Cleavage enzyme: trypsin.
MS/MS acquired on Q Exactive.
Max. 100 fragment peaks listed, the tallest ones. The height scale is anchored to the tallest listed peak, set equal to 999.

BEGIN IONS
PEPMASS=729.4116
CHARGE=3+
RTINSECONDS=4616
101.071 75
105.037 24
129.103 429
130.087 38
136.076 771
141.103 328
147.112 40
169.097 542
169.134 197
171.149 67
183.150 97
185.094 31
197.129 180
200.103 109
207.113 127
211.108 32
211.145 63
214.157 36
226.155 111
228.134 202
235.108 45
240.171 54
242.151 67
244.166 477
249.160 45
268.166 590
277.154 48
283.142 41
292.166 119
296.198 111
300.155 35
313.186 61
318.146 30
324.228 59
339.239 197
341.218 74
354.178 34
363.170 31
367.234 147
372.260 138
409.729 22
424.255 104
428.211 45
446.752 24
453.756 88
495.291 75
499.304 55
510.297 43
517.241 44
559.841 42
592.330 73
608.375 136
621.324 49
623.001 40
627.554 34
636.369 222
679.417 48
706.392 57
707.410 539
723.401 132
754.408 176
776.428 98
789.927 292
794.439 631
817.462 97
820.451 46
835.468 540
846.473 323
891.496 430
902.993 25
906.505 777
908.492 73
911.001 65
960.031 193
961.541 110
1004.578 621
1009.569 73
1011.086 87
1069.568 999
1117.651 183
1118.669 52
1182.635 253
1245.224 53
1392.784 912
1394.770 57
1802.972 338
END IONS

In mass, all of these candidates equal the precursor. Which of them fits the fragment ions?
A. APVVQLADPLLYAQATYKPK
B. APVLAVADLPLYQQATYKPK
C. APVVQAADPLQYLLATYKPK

Answer: A, APVVQLADPLLYAQATYKPK. Compare the matched b and y ions: 25 for A, 10 for B and 12 for C.

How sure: confident, 98%
Peak assignments: y9 1069.568; y12 1392.784; y8 906.505; imm(Y) 136.076; b8 794.439; b10 1004.578; b3 268.166; b2 169.097; y7 835.468; y6 707.410; y2 244.166; b9 891.496; y1-H2O 129.103; y16-NH3 1802.972; a2 141.103; y15++ 846.473; y14++ 789.927; y5 636.369; int VQ 228.134; int PV-CO 169.134; a4 339.239; y17++ 960.031; b11 1117.651; int PV 197.129; y13++ 754.408; b4 367.234; y3 372.260; b6 608.375; precursor-H2O+++ 723.401; int YA-CO 207.113; int YK 292.166; int PVV 296.198; y2-H2O 226.155; int AQ 200.103; int PVVQ 424.255; b8-H2O 776.428; int PL-CO 183.150; y7-H2O 817.462; y8++ 453.756; b5 495.291; imm(Q) 101.071; int VQL 341.218; y18++ 1009.569; int QL 242.151; int PL 211.145; int QLA 313.186; int PLL 324.228; a3 240.171; b7 679.417; int LY 277.154; int YA 235.108; int QLAD 428.211; int LY-CO 249.160; y1 147.112; y1-NH3 130.087; int QL-CO 214.157; int LAD 300.155; y7-NH3++ 409.729